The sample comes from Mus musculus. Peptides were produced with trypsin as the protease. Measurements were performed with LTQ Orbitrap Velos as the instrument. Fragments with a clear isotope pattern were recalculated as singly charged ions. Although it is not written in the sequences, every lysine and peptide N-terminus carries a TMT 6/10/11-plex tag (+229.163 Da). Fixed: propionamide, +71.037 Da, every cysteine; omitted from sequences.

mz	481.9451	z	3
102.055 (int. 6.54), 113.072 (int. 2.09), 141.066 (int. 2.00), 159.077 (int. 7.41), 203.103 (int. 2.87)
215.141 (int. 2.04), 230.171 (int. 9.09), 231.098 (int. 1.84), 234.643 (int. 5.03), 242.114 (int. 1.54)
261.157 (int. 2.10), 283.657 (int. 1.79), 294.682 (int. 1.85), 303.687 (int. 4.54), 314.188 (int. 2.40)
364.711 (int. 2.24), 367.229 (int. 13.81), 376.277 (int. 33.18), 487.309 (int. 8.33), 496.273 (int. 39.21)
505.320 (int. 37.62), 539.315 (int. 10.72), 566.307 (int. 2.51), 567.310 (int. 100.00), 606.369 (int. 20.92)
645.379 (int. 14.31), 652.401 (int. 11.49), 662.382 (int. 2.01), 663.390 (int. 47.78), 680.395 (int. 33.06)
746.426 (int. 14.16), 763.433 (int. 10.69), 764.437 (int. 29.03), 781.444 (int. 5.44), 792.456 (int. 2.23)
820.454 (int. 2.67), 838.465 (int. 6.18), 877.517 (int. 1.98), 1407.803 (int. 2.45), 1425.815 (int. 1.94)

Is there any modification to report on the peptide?
Modifications to report: none.

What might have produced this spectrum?
* HEALTGTEK [confident, 99%]

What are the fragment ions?
- 102.055: immonium E
- 141.066: internal-TG-H2O
- 159.077: internal-TG
- 203.103: internal-TE-CO
- 215.141: internal-LT
- 230.171: whole tag
- 231.098: internal-TE
- 294.682: y3-H2O^2
- 303.687: y3^2
- 367.229: b1
- 376.277: y1
- 487.309: y2-H2O
- 496.273: b2
- 505.320: y2
- 539.315: a3
- 567.310: b3
- 606.369: y3
- 645.379: y4-H2O
- 652.401: a4
- 662.382: b4-H2O
- 663.390: y4
- 680.395: b4
- 746.426: y5-H2O
- 763.433: b5-H2O
- 764.437: y5
- 781.444: b5
- 820.454: b6-H2O
- 838.465: b6
- 877.517: y6

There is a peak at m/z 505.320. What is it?
The signal at m/z 505.320 corresponds to y2, namely the last 2 residues (EK), charge 1+.

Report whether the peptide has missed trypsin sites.
The peptide contains none.